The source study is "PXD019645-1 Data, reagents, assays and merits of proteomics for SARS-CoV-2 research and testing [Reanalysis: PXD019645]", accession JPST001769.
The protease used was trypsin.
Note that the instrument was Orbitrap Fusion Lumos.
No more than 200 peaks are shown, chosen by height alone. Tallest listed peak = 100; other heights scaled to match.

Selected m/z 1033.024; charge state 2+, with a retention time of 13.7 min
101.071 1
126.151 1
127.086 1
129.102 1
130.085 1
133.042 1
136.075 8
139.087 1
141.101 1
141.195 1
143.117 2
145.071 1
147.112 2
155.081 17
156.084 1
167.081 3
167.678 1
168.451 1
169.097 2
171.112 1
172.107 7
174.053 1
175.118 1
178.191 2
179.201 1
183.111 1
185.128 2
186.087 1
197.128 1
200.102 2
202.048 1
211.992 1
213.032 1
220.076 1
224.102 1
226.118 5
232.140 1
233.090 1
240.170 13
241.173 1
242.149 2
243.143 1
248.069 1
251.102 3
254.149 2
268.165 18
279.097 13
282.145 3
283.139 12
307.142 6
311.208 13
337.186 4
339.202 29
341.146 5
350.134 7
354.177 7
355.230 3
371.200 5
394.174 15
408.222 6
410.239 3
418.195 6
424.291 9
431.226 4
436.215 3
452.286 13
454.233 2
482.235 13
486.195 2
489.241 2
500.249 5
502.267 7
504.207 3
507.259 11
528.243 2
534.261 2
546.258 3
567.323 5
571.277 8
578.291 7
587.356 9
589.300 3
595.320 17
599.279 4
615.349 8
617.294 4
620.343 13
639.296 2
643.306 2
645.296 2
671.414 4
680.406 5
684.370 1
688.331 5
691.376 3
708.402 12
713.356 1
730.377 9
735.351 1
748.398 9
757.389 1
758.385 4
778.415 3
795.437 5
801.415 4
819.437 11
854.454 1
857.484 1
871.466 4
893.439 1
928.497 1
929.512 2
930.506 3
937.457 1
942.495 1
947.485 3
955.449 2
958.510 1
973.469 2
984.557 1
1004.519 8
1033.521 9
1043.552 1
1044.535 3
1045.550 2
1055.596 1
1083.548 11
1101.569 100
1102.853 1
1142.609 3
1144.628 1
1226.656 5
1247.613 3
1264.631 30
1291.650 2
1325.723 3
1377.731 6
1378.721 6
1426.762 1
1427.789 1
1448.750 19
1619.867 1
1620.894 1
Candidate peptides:
- YDAPGIALYPGQAQLLSC[Carbamidomethyl]K | 0.99
Modifications: carbamidomethylation on C18
Monoisotopic mass: 2064.0350 Da
Bonds covered: 16 of 18
Residues whose order the peaks leave open: Y1-D2, P4-G5
Matched peaks: 147.112 is y1+ | 307.142 is y2+ | 394.174 is y3+ | 507.259 is y4+ | 620.343 is y5+ | 748.398 is y6+ | 819.437 is y7+ | 947.485 is y8+ | 1004.519 is y9+ | 1101.569 is y10+ | 1264.631 is y11+ | 1377.731 is y12+ | 1448.750 is y13+ | 279.097 is b2+ | 350.134 is b3+ | 504.207 is b5+ | 617.294 is b6+ | 688.331 is b7+ | 801.415 is b8+ | 129.102 is y1-H2O+ | 130.085 is y1-NH3+ | 489.241 is y4-H2O+ | 1083.548 is y10-H2O+ | 1247.613 is y11-NH3+ | 942.495 is y18-H2O++ | 486.195 is b5-H2O+ | 599.279 is b6-H2O+ | 251.102 is a2+ | 589.300 is a6+ | 127.086 is PG-CO internal | 141.101 is AP-CO internal | 143.117 is GI-CO internal | 155.081 is PG internal | 169.097 is AP internal | 171.112 is GI internal | 172.107 is QA-CO internal | 185.128 is IA internal | 186.087 is GQ internal | 200.102 is QA internal | 220.076 is SC[Carbamidomethyl]-CO internal | 226.118 is APG internal | 242.149 is QL internal | 248.069 is SC[Carbamidomethyl] internal | 268.165 is PGI internal | 283.139 is PGQ internal | 339.202 is APGI internal | 341.146 is DAPG internal | 354.177 is PGQA internal | 355.230 is QLL internal | 431.226 is LYPG internal | 452.286 is PGIAL internal | 482.235 is PGQAQ internal | 595.320 is PGQAQL internal | 615.349 is PGIALY internal | 101.071 is immonium Q | 133.042 is immonium C(cam) | 136.075 is immonium Y | 156.084 is PG internal M+1